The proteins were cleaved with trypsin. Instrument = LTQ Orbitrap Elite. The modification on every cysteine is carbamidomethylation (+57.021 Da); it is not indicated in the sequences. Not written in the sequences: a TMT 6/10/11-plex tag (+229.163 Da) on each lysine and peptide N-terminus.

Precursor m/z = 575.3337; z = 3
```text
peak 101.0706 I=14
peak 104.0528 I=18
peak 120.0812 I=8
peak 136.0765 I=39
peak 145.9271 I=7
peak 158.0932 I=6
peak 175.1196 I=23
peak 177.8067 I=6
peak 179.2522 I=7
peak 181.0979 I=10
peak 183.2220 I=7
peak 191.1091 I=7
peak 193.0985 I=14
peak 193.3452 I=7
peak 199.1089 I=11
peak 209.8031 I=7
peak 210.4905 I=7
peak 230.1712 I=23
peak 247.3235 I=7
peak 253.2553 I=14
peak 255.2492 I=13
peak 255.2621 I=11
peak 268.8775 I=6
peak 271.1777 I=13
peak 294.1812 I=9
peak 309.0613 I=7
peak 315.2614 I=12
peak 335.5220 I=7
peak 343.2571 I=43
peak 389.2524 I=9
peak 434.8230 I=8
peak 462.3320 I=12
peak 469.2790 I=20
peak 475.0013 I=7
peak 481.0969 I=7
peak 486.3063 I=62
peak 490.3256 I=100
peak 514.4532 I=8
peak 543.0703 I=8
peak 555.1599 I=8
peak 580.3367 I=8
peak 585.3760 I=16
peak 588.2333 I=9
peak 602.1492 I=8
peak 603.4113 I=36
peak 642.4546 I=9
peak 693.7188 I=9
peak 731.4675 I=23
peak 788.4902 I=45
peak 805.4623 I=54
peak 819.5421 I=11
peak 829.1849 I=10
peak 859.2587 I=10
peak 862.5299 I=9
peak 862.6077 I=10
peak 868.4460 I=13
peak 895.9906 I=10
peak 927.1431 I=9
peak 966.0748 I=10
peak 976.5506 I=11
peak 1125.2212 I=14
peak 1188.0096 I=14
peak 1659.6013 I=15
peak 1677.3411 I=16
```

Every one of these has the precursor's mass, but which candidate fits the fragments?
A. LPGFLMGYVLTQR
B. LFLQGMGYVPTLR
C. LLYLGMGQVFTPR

The answer is B, LFLQGMGYVPTLR. Matched b and y ions stand at 2 for A, 11 for B and 2 for C.

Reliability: 99%
Fragment assignments: 101.0706: Imm-Q, 104.0528: Imm-M, 120.0812: Imm-F, 136.0765: Imm-Y, 158.0932: y1-17, 175.1196: y1, 181.0979: internal PT-18, 199.1089: internal PT, 230.1712: intact tag, 271.1777: y2-17, 315.2614: a1, 343.2571: b1, 389.2524: y3, 462.3320: a2, 469.2790: y4-17, 486.3063: y4, 490.3256: b2, 585.3760: y5, 603.4113: b3, 731.4675: b4, 788.4902: b5, 805.4623: y7, 976.5506: b7